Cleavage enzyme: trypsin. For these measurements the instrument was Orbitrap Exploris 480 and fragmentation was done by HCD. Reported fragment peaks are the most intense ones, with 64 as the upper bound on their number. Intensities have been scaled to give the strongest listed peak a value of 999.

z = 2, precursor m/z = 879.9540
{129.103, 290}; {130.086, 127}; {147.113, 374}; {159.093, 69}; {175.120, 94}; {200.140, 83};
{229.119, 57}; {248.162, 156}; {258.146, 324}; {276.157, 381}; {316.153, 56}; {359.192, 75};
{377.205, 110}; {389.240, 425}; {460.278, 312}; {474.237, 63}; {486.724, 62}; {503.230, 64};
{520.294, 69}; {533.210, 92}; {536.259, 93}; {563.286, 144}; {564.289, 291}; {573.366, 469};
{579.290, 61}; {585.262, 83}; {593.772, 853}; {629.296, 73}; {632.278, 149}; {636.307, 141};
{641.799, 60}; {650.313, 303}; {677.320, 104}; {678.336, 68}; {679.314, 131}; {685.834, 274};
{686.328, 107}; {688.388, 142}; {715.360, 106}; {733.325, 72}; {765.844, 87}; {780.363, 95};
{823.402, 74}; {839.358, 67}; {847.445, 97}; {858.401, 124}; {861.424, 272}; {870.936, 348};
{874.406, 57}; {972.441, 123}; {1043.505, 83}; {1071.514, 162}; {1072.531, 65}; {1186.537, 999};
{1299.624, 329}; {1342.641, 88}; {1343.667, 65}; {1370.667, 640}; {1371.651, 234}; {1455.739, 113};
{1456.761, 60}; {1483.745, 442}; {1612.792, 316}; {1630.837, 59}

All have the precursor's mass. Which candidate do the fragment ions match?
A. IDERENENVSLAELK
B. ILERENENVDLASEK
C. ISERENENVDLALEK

C. In terms of matched b and y ions, the counts are 13 for A, 5 for B and 20 for C.

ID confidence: 99%
What each peak is: 147.113 -> y1 +K; 276.157 -> y2 +E; 389.240 -> y3 +L; 460.278 -> y4 +A; 573.366 -> y5 +L; 688.388 -> y6 +D; 823.402 -> y14^2; 858.401 -> b7; 972.441 -> b8 +N; 486.724 -> b8^2; 1071.514 -> b9 +V; 536.259 -> b9^2; 1186.537 -> b10 +D; 593.772 -> b10^2; 1299.624 -> b11 +L; 650.313 -> b11^2; 1370.667 -> b12 +A; 685.834 -> b12^2; 1483.745 -> b13 +L; 1612.792 -> b14 +E; 129.103 -> y1-H2O; 130.086 -> y1-NH3; 258.146 -> y2-H2O; 564.289 -> y10-NH3^2; 585.262 -> b10-NH3^2; 641.799 -> b11-NH3^2; 677.320 -> b12-NH3^2; 1455.739 -> a13; 870.936 -> parent-H2O^2; 229.119 -> internal DL